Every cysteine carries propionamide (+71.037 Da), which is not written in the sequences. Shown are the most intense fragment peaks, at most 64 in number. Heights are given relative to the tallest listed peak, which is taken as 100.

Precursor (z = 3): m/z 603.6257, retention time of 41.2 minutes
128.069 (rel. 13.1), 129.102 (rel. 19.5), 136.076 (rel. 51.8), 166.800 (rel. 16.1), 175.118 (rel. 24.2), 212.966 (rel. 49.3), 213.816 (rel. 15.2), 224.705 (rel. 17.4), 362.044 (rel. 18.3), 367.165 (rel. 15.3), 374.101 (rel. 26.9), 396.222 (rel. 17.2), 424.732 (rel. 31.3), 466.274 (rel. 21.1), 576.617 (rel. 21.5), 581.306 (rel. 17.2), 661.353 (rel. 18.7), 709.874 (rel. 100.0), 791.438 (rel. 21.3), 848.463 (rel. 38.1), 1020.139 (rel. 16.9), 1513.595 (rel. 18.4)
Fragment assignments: imm Y 136.076, y1 175.118, b3-NH3 374.101, y6^2+ 396.222, y7^2+ 424.732, y3 466.274, y4 581.306, y12^2+ 661.353, y13^2+ 709.874, y6 791.438, y7 848.463
Top candidate: QDM[Oxidation]PPVGGYGPIDYKR, probability 0.90
PTMs: oxidation on M3 | Molecular formula: C80H121N21O25S | Intensity explained: 62% | Bond coverage: 7 of 15 | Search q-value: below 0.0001 | Residues whose order the peaks leave open: Q1-M3, P5-Y9, P11-I12, Y14-K15

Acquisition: Organism(s): Bos taurus. Recorded for this sample: strain: German Holstein; material: kidney cortex and medulla; medium: total mixed ration, 15% crude protein. The digest was prepared with trypsin. MS used: Q Exactive HF.